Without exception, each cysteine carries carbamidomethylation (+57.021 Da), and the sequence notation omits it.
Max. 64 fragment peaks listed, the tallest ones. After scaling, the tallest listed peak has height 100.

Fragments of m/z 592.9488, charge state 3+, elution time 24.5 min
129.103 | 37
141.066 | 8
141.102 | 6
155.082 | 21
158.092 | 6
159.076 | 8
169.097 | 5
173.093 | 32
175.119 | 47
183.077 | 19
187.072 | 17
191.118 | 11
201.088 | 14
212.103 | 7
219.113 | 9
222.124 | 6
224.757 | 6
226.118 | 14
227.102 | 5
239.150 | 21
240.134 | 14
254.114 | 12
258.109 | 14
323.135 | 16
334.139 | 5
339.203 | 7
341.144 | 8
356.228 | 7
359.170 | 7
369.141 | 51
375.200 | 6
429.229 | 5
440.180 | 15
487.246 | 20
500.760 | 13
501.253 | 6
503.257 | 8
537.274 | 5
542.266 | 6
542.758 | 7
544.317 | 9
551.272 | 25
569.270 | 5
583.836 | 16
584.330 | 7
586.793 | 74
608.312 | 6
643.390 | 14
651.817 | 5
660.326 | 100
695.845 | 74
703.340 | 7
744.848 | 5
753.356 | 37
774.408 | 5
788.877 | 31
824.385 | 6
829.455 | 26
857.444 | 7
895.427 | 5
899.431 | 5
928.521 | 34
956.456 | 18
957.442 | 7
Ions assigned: y1 = 175.119, y3 = 375.200, y4 = 503.257, y6 = 703.340, y9 2+ = 487.246, y10 2+ = 551.272, y11 2+ = 586.793, y12 2+ = 660.326, y13 2+ = 695.845, y14 2+ = 753.356, y15 2+ = 788.877, y16 2+ = 824.385, b2 = 201.088, y1-NH3 = 158.092, y8-NH3 = 899.431, y9-NH3 = 956.456, y10-H2O 2+ = 542.266, y10-NH3 2+ = 542.758, y12-NH3 2+ = 651.817, y14-NH3 2+ = 744.848, b2-H2O = 183.077, b3-H2O = 254.114, b4-H2O = 369.141, b5-H2O = 440.180, a2 = 173.093, AD-CO internal = 159.076, AD internal = 187.072, AF-CO internal = 191.118, AF internal = 219.113, EQ internal = 258.109, DAF internal = 334.139
Top hit: EAADAFAQGGRAEQAER
Confidence: near certain, 99%
Molecular formula: C72H113N25O28 | Intensity explained: 66% | Cleavages seen: 12 of 16 | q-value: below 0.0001 | Precursor neutral mass: 1775.825 Da
Probable co-eluting peptide: QKVGEVAANIR/2 at m/z 592.84, with b3 = 356.228, y5 = 544.317, y6 = 643.390, y8 = 829.455, y9 = 928.521

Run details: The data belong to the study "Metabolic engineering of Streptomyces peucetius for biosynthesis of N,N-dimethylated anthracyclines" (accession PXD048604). The sample material stems from Streptomyces peucetius subsp. caesius. Digestion of the proteins employed trypsin. Recorded with HCD fragmentation (instrument: Q Exactive HF).